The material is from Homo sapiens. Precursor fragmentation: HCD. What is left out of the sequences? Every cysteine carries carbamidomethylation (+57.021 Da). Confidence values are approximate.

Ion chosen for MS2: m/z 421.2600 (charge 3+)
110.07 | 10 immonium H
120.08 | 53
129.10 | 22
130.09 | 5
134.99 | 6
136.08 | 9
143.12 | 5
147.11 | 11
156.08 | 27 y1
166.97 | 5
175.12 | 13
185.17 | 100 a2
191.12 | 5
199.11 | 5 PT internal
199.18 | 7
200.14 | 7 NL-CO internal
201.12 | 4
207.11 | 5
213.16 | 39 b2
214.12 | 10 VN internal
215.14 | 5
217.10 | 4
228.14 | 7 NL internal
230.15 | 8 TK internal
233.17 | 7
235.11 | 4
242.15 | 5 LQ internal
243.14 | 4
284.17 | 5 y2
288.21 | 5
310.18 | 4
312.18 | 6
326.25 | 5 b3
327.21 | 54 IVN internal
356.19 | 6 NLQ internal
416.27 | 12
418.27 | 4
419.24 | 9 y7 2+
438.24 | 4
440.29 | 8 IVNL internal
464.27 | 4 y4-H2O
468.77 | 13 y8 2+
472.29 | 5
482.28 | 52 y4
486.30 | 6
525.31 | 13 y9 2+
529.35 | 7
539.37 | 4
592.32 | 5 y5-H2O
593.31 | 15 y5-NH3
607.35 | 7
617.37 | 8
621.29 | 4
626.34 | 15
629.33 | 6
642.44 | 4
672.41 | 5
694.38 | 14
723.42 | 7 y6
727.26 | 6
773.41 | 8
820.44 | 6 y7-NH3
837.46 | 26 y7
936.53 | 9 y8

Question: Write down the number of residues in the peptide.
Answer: The peptide is 11 residues long.

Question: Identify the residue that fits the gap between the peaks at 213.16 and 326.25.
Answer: With a residue mass of 113.08, leucine or isoleucine (L/I) matches the gap of 113.09.

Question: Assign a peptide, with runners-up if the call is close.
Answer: LVIVNLQPTKH
ID confidence: 0.90